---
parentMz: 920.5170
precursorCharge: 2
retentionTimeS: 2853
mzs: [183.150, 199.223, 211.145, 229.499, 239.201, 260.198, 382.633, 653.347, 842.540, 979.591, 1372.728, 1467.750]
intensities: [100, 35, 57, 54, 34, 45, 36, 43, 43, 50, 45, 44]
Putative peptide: FTAGLEELHGVLEAILK
Reliability: very likely
Mods: none | Formula: C85H138N20O25 | Theoretical neutral mass: 1839.0142 Da | Error: +2.9 ppm | Share of listed intensity explained: 31% | Cleavages seen: 4 of 16 | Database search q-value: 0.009 | Precursor neutral mass: 1839.019 Da
Ions assigned:
ion	m/z
y(2)	260.198
y(8)	842.540
y(9)	979.591
b(14)	1467.750

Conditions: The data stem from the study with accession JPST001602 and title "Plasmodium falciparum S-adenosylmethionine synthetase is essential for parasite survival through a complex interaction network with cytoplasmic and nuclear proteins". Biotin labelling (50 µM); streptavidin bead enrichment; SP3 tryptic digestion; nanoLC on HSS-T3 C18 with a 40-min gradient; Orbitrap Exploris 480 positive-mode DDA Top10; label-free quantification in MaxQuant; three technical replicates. The sample: organism: Plasmodium falciparum; strain: NF54; extract: streptavidin pull-down of biotinylated proteins; method: nanoLC-MS/MS Orbitrap Exploris 480 DDA positive mode. Proteins were subjected to digestion with trypsin. Fragment ions were generated by HCD.